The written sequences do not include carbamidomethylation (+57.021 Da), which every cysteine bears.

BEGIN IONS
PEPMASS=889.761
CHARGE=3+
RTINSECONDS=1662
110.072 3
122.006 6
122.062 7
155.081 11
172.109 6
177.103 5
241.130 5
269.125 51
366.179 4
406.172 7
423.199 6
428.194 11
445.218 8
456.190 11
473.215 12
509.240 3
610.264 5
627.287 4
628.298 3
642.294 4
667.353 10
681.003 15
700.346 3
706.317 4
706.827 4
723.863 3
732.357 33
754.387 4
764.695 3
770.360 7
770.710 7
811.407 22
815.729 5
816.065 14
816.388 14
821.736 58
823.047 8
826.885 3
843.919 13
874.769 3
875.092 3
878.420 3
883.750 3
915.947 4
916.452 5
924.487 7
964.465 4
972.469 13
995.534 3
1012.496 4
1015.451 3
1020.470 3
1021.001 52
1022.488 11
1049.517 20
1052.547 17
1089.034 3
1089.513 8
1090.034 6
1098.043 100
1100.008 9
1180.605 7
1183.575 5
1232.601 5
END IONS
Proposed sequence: GFPGNPGPP[+15.9949]GSP[+15.9949]GAAGHQGAIGSP[+15.9949]GPAGPR
Confidence: long shot
Labelled peaks: 110.072 = Imm-H, 155.081 = int. PG, 177.103 = a2+, 269.125 = int. PGN, 366.179 = int. PGNP, 423.199 = int. PGNPG, 445.218 = a5+, 456.190 = b5-NH3+, 473.215 = b5+, 509.240 = int. PGPP[+15.9949]GS, 610.264 = b7-NH3+, 627.287 = b7+, 667.353 = y7+, 754.387 = y8+, 811.407 = y9+, 821.736 = y28+++, 843.919 = y19++, 878.420 = y20-H2O++, 883.750 = parent-H2O+++, 915.947 = y21++, 916.452 = y21++ isotope, 924.487 = y10+, 972.469 = y22++, 995.534 = y11+, 1012.496 = y23-NH3++, 1021.001 = y23++, 1049.517 = y24++, 1052.547 = y12+, 1089.034 = y25-H2O++, 1089.513 = y25-NH3++, 1098.043 = y25++, 1180.605 = y13+, 1183.575 = y27++

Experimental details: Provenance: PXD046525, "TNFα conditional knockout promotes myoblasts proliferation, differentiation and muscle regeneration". Sampled organism(s): Mus musculus. Digestion was done with trypsin. The measurements used Orbitrap Exploris 480 as the mass spectrometer and HCD for fragmentation.